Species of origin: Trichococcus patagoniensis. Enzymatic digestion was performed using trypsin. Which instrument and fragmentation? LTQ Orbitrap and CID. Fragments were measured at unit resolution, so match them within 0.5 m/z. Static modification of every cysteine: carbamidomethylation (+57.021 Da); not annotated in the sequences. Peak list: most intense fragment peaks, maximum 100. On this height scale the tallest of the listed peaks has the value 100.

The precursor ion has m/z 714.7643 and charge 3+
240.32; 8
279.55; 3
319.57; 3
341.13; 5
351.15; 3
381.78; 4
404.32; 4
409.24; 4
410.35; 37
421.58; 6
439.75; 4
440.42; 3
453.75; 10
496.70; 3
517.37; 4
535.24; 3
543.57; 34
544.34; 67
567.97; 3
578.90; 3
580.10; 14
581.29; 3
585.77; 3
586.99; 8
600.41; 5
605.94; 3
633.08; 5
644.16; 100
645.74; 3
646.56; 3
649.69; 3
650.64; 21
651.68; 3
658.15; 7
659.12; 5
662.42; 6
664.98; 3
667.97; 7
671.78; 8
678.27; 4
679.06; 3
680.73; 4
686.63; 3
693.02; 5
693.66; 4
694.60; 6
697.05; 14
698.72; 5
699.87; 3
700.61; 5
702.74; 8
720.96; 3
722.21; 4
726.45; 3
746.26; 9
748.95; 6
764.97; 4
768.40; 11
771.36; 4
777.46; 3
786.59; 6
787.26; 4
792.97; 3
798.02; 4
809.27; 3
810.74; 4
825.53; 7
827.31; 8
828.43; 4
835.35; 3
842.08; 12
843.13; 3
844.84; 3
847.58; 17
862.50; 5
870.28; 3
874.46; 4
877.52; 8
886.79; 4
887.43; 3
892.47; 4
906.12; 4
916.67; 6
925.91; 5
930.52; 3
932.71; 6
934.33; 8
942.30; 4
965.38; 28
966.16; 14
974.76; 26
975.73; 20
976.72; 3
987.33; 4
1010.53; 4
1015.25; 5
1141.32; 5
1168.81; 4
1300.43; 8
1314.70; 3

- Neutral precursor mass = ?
  Applying (m/z − 1.00728) × 3 yields 2141.271 Da.

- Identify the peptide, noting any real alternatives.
  IVPALLDRPEPVPVIVGTTR
Confidence: fairly confident
Lower-ranked matches: none found

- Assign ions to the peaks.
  {"b10-H2O++": 543.57, "y18+++": 644.16, "b12++": 650.64, "b7+": 722.21, "y14++": 768.40, "y8+": 842.08, "y8+ isotope": 843.13, "b18++": 934.33, "y18++": 965.38, "b12+": 1300.43}

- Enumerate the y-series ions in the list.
  y8, y14 and y18.

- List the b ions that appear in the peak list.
  b7, b12 and b18.

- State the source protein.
  Peptidase C39-like protein (C8U37_10557, A0A2T5IMZ4), residues 116 to 135.